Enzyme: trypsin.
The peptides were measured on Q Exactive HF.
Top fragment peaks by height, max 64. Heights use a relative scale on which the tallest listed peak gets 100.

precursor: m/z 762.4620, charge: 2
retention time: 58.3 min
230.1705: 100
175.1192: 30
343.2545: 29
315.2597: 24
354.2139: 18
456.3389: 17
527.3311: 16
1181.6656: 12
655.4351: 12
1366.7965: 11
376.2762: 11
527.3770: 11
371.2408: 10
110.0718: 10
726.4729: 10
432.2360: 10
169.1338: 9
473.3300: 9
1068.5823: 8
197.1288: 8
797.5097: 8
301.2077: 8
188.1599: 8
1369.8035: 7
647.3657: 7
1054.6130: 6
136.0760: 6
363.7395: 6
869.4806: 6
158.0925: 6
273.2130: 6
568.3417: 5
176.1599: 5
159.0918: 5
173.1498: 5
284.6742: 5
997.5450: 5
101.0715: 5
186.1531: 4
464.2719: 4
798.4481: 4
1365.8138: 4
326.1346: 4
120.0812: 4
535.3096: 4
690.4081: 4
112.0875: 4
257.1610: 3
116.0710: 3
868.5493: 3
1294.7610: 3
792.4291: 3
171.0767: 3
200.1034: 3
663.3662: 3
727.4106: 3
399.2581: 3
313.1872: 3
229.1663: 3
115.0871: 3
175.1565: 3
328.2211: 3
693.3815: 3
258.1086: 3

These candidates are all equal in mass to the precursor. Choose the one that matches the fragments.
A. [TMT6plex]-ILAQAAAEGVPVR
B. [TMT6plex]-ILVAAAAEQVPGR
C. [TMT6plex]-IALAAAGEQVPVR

(A)

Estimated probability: 0.99
Identified fragments: [(175.1192, "y1"), (371.2408, "y3"), (527.3311, "y5"), (727.4106, "y7"), (798.4481, "y8"), (869.4806, "y9"), (997.5450, "y10"), (1068.5823, "y11"), (1181.6656, "y12"), (343.2545, "b1"), (456.3389, "b2"), (527.3770, "b3"), (655.4351, "b4"), (726.4729, "b5"), (797.5097, "b6"), (868.5493, "b7"), (1054.6130, "b9"), (158.0925, "y1-17"), (257.1610, "y2-17"), (354.2139, "y3-17"), (315.2597, "a1"), (169.1338, "int. VP-28"), (197.1288, "int. VP"), (200.1034, "int. AQ"), (258.1086, "int. AEG"), (313.1872, "int. LAQ"), (101.0715, "Q immonium"), (112.0875, "R-17 immonium"), (230.1705, "whole tag")]